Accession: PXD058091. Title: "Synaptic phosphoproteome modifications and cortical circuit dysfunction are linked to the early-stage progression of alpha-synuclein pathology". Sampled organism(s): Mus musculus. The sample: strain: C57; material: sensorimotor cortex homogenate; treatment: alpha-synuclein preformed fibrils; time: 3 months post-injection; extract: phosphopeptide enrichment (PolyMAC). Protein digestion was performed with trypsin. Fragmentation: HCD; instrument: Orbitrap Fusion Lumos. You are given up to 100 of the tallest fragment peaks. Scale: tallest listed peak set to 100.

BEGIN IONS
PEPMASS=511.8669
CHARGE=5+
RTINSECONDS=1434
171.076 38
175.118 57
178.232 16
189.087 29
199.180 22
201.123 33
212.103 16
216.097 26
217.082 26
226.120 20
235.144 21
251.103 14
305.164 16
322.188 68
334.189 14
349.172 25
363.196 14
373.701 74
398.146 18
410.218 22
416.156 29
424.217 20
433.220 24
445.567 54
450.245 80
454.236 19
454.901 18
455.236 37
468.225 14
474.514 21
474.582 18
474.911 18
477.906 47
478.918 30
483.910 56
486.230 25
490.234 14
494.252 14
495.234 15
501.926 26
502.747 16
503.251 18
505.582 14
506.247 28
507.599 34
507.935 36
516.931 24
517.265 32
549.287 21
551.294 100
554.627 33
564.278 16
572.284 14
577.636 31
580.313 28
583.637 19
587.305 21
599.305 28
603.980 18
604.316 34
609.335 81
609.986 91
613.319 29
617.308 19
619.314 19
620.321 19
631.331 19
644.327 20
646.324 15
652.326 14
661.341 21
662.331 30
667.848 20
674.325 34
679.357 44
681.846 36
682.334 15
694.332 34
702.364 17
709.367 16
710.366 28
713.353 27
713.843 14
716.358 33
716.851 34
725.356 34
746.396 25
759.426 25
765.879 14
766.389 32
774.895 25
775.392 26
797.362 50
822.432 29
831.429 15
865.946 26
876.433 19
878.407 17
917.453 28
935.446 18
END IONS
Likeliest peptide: DQRPVNHLHQHSVLSQQTQFR
Confidence: 99%
Also possible: none found
Modifications: none
Molecular formula: C109H171N39O33
Error: +3.1 ppm
Share of listed intensity explained: 39%
Bonds covered: 14 of 20
Taxon: Mus musculus
Observed mass: 2554.298 Da
Residues the ladder does not order: D1-N6, L8-H9
What each peak is: 175.118 is y1+ | 216.097 is a2+ | 305.164 is y2-NH3+ | 322.188 is y2+ | 424.217 is b7++ | 433.220 is y3-NH3+ | 450.245 is y3+ | 454.901 is b11+++ | 483.910 is b12+++ | 516.931 is b13+++ | 517.265 is b13+++ iso1 | 549.287 is b9++ | 551.294 is y4+ | 554.627 is b14+++ | 583.637 is b15+++ | 604.316 is b10-H2O++ | 613.319 is b10++ | 661.341 is y5-H2O+ | 662.331 is y5-NH3+ | 679.357 is y5+ | 681.846 is b11++ | 710.366 is b6+ | 716.358 is b12-H2O++ | 716.851 is b12-NH3++ | 725.356 is b12++ | 765.879 is b13-H2O++ | 766.389 is b13-NH3++ | 774.895 is b13++ | 775.392 is b13++ iso1 | 822.432 is b14-H2O++ | 831.429 is b14++ | 865.946 is b15-H2O++ | 876.433 is y7-H2O+
Likely also present: KGPNGYGFNLHSDK, charge 3, m/z 511.92; its peaks: 349.172 is y3+ | 486.230 is y4+ | 617.308 is b6+ | 674.325 is b7+ | 917.453 is y8+ | 935.446 is b9+